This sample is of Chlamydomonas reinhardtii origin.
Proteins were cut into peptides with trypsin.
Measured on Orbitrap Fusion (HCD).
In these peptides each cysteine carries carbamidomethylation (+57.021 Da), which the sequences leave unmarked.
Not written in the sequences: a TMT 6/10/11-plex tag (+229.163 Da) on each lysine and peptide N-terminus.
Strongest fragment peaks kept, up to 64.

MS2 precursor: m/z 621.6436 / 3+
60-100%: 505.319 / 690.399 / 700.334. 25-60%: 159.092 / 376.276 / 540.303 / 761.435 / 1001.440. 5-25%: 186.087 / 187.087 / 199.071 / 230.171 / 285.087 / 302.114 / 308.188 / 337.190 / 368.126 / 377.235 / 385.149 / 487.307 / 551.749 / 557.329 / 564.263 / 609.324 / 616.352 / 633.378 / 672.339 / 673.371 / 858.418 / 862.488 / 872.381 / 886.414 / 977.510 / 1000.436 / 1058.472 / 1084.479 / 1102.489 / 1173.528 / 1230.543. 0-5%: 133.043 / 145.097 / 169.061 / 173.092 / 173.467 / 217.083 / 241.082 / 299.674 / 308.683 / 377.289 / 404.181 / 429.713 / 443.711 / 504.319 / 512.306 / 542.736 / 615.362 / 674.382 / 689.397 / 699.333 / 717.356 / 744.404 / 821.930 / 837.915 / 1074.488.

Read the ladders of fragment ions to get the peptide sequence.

The precursor's neutral mass is 1861.909 Da, given m/z 621.6436 and charge 3+.

In the y series, reading runs from the C-terminus and begins at water plus a proton (19.018):
y1 376.276: +357.258 = K(+229.16)
y2 505.319: +129.043 = E
y3 633.378: +128.059 = Q
y4 690.399: +57.021 = G
y5 761.435: +71.036 = A
y6 862.488: +101.053 = T
y7 977.510: +115.022 = D
Remaining mass between the last y ion and MH+: 885.41 = an unread stretch

b ladder, read from the N-terminal end, beginning with a proton (1.007):
b1 377.235: +376.228 = F with the terminal +229.16
b2 540.303: +163.068 = Y
b3 700.334: +160.031 = C(+57.02)
b4 886.414: +186.080 = W
b5 1001.440: +115.026 = D
b6 1102.489: +101.049 = T
b7 1173.528: +71.039 = A
b8 1230.543: +57.015 = G
Final b -> MH+ less water: 614.36 = an unread stretch

The sequence assigned to this spectrum is FYCWDTAGQEK, and its computed mass is 1861.907 Da.

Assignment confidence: almost certain, 99%
Interpreted peaks: 700.334 -> b3; 690.399 -> y4; 505.319 -> y2; 376.276 -> y1; 1001.440 -> b5; 159.092 -> imm(W); 540.303 -> b2; 761.435 -> y5; 633.378 -> y3; 886.414 -> b4; 673.371 -> y4-NH3; 1084.479 -> b6-H2O; 1102.489 -> b6; 862.488 -> y6; 230.171 -> tag ion; 377.235 -> b1; 672.339 -> a3; 616.352 -> y3-NH3; 308.188 -> y3-H2O++; 1173.528 -> b7; 186.087 -> int. GQ; 302.114 -> int. WD; 487.307 -> y2-H2O; 1230.543 -> b8; 858.418 -> a4; 977.510 -> y7; 337.190 -> y4-NH3++; 199.071 -> int. DT-H2O; 308.683 -> y3-NH3++; 173.092 -> int. TA; 512.306 -> a2; 217.083 -> int. DT; 1074.488 -> a6; 744.404 -> y5-NH3; 145.097 -> int. TA-CO; 615.362 -> y3-H2O; 133.043 -> imm(C(cam))